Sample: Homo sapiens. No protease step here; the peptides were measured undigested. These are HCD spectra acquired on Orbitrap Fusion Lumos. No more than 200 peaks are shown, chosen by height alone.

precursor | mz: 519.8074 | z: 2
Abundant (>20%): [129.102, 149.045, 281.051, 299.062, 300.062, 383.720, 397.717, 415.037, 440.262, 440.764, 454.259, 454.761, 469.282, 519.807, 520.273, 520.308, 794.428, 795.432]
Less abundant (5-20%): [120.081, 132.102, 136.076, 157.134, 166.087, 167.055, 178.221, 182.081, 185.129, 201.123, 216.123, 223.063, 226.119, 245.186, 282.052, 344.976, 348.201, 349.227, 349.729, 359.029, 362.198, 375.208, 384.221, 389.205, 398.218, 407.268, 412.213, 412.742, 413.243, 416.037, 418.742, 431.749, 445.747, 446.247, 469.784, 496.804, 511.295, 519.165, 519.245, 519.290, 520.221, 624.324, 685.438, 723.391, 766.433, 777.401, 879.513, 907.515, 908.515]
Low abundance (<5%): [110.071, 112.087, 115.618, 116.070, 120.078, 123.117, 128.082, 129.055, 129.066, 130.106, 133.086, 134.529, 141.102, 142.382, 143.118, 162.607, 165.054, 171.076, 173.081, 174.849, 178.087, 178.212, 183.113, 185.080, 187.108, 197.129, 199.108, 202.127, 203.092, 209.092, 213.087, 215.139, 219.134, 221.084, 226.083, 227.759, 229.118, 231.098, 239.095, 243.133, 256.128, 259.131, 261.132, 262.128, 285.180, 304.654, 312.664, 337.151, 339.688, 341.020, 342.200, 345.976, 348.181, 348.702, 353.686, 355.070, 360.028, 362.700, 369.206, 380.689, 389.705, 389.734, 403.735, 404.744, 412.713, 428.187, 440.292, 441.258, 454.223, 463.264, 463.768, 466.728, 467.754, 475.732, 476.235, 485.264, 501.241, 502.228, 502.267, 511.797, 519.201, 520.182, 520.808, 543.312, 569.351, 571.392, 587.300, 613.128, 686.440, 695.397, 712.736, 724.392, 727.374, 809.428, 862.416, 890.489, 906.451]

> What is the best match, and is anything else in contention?
(pyro)-QNKNRVAIL
ID confidence: very strong, 99%
Alternative assignments: none in contention

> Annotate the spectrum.
112.09: R-NH3 immonium, 132.10: y(1)+, 226.08: b(2)+, 245.19: y(2)+, 312.66: b(5)++, 337.15: b(3)-NH3+, 353.69: b(6)-NH3++, 362.20: b(6)++, 362.70: b(6)++ M+1, 389.21: b(7)-NH3++, 389.71: b(7)-NH3++ M+1, 397.72: b(7)++, 398.22: b(7)++ M+1, 407.27: y(7)++, 441.26: int. NRVA, 445.75: b(8)-NH3++, 446.25: b(8)-NH3++ M+1, 454.26: b(8)++, 454.76: b(8)++ M+1, 511.30: precursor-NH3++, 511.80: precursor-NH3++ M+1, 519.81: precursor++, 571.39: y(5)+, 624.32: b(5)+, 685.44: y(6)+, 686.44: y(6)+ M+1, 695.40: a(6)+, 723.39: b(6)+, 724.39: b(6)+ M+1, 766.43: a(7)+, 777.40: b(7)-NH3+, 794.43: b(7)+, 795.43: b(7)+ M+1, 879.51: a(8)+, 890.49: b(8)-NH3+, 907.52: b(8)+, 908.52: b(8)+ M+1

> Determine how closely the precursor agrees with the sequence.
Calculated m/z: 519.8064; error: +2.0 ppm.